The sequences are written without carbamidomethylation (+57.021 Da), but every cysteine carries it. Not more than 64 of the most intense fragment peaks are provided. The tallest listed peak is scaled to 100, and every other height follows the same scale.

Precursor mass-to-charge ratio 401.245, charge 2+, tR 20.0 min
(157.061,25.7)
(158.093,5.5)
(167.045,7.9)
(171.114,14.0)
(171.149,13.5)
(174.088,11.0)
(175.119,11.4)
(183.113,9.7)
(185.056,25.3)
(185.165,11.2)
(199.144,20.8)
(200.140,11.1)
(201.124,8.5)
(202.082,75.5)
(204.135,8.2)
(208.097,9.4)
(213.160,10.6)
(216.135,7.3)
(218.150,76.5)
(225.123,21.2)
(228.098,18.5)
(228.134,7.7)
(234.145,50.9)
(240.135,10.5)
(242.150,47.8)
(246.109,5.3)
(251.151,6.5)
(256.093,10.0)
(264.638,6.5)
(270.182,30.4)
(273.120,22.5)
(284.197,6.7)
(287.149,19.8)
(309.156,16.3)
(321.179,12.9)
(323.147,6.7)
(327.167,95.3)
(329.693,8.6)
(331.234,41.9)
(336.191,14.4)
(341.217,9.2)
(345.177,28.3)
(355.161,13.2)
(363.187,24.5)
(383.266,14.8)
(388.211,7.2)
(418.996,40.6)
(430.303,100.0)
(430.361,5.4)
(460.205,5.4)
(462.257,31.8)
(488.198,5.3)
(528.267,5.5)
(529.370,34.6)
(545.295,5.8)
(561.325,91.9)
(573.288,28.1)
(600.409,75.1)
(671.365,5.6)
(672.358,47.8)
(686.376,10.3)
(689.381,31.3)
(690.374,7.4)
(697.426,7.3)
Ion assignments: 174.09 = a2 | 185.06 = b2-NH3 | 200.14 = y2-H2O | 201.12 = y2-NH3 | 202.08 = b2 | 218.15 = y2 | 256.09 = b3-NH3 | 270.18 = int AVV | 273.12 = b3 | 284.20 = int VIA | 331.23 = y3 | 355.16 = b4-NH3 | 383.27 = int AVVI | 430.30 = y4 | 529.37 = y5 | 600.41 = y6 | 697.43 = y7-NH3
Top candidate: SNAVVIAK
ID confidence: 0.99
Chemical formula: C35H64N10O11
Calculated mass: 800.4756 Da
Share of listed intensity explained: 39%
Protein: Bifunctional purine biosynthesis protein PurH (purH, O67775)
Residues: 406-413
Species: Aquifex aeolicus
Probable second peptide in the scan: LQVVESK, charge 2, m/z 401.74; its peaks: 234.15 = y2 | 242.15 = b2 | 341.22 = b3 | 363.19 = y3 | 462.26 = y4 | 561.33 = y5 | 689.38 = y6

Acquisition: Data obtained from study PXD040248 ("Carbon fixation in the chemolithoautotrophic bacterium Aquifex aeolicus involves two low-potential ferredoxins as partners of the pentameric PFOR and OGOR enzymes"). Sample origin: Aquifex aeolicus. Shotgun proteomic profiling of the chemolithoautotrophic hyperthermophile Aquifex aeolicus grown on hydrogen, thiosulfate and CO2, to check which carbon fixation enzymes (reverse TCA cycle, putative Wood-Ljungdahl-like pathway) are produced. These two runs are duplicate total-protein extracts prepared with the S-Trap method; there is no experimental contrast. The sample: strain: VF5; material: cells; medium: SME mineral medium with thiosulfate under H2/CO2; time: late exponential phase; extract: total protein extract (5% SDS), S-Trap digestion. The peptides come from proteins digested with trypsin. The mass spectrometer used was Q Exactive, with HCD as the fragmentation method.